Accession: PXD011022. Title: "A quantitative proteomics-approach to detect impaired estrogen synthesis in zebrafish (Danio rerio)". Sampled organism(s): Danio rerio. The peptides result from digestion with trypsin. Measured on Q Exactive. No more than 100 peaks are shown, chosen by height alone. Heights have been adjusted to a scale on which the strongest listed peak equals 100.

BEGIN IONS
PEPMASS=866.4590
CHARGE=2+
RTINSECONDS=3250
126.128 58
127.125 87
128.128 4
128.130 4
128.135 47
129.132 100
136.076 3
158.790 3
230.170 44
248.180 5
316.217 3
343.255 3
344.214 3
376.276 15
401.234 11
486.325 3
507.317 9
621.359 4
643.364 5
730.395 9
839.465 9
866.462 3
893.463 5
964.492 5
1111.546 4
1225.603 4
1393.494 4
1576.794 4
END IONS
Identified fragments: 376.276 (y1 +K[TMT6plex]), 507.317 (y2 +M), 621.359 (y3 +N), 839.465 (y5 +AF), 344.214 (b1 +[TMT6plex]-N), 401.234 (b2 +G), 643.364 (b4 +LE), 730.395 (b5 +S), 893.463 (b6 +Y), 964.492 (b7 +A), 1225.603 (b9 +FN), 316.217 (a1), 486.325 (a3), 866.462 (precursor(2+)), 136.076 (imm. Y), 230.170 (tag ion), 126.128 (reporter), 127.125 (reporter), 128.128 (reporter), 128.130 (reporter), 128.135 (reporter), 129.132 (reporter)
Ranking:
* [TMT6plex]-NGLESYAFNMK[TMT6plex] (prob. 0.99)
PTMs: a TMT 6/10/11-plex tag on the N-terminus and a TMT 6/10/11-plex tag on K11; Calculated mass: 1730.9067 Da; Precursor mass error: -1.9 ppm; Explained intensity: 95%; Source protein: Heat shock cognate 71 kDa protein (hspa8, Q90473); Position in protein: 540-550; Order not shown by the fragments: L3-E4